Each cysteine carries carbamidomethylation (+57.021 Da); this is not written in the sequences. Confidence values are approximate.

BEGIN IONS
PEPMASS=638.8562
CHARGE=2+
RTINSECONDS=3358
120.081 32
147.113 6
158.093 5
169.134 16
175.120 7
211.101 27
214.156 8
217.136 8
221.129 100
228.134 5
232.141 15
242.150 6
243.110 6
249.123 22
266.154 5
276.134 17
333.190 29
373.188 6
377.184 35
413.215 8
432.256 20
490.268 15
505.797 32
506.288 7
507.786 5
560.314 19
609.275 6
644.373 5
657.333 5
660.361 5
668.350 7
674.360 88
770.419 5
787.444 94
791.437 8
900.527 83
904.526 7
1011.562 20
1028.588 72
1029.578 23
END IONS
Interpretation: TFQLLNQVTGR
Chance of being right: 99%
Mods: none; Formula: C56H93N17O17; Calculated mass: 1275.6935 Da; Precursor mass error: +3.4 ppm; Intensity explained: 84%; Bonds covered: 9 of 10; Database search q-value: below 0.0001; Taxon: Brucella abortus; Precursor neutral mass: 1275.698 Da; Order taken from the database: T1-F2
Ions assigned: a2 (221.129), y7 (787.444), y6 (674.360), y8 (900.527), y9 (1028.588), b3 (377.184), y9-H2O 2+ (505.797), imm. F (120.081), y3 (333.190), b2 (249.123), y9-NH3 (1011.562), y4 (432.256), y5 (560.314), internal-FQ (276.134), y2 (232.141), b4 (490.268), internal-QL-CO (214.156), y1 (175.120), y9-NH3 2+ (506.288), internal-QL (242.150), internal-NQ (243.110), y6-NH3 (657.333), y7-NH3 (770.419), y1-NH3 (158.093), internal-LN (228.134)

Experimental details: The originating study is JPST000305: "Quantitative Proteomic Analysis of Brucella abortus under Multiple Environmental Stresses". The specimen is from Brucella abortus. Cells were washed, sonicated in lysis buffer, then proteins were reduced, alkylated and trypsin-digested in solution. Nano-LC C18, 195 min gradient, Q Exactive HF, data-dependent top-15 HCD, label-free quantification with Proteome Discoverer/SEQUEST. Recorded for this sample: strain: 104-M; material: cells. Digestion protease: trypsin.